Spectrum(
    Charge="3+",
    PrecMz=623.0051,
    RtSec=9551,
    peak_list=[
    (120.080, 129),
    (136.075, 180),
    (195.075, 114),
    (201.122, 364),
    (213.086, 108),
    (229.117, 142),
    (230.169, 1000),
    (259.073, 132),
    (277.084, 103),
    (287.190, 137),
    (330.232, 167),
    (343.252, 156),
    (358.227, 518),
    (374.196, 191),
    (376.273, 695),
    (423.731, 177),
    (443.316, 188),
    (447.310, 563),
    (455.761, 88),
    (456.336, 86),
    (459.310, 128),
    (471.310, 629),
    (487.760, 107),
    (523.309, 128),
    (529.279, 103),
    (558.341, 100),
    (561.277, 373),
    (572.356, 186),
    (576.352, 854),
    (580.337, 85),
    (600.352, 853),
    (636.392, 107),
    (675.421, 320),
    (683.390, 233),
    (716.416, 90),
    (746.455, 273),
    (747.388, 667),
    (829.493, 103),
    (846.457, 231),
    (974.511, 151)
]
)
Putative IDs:
* (+229.16)-GALEM(+15.99)VQM(+15.99)AVEAK(+229.16): 99%
PTMs: a TMT 6/10/11-plex tag on the N-terminus, oxidation on M5, oxidation on M8 and a TMT 6/10/11-plex tag on K13; Molecular formula: C74[13C]8H141N17[15N]2O25S2; Calculated mass: 1865.9997 Da; Mass error: -3.3 ppm; Intensity explained: 79%; Precursor neutral mass: 1865.993 Da
Peak identities:
376.273 → y1
447.310 → y2
576.352 → y3
675.421 → y4
746.455 → y5
287.190 → b1
358.227 → b2
471.310 → b3
600.352 → b4
747.388 → b5
846.457 → b6
974.511 → b7
558.341 → y3-H2O
829.493 → y6-CH4SO
683.390 → b5-CH4SO
330.232 → a2
443.316 → a3
572.356 → a4
201.122 → VE-CO internal
229.117 → VE internal
259.073 → EM(+15.99)-H2O internal
277.084 → EM(+15.99) internal
230.169 → tag ion

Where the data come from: Species listed for the study: Mus musculus and Rattus norvegicus. Cleaved with trypsin. The instrument used was Q Exactive HF.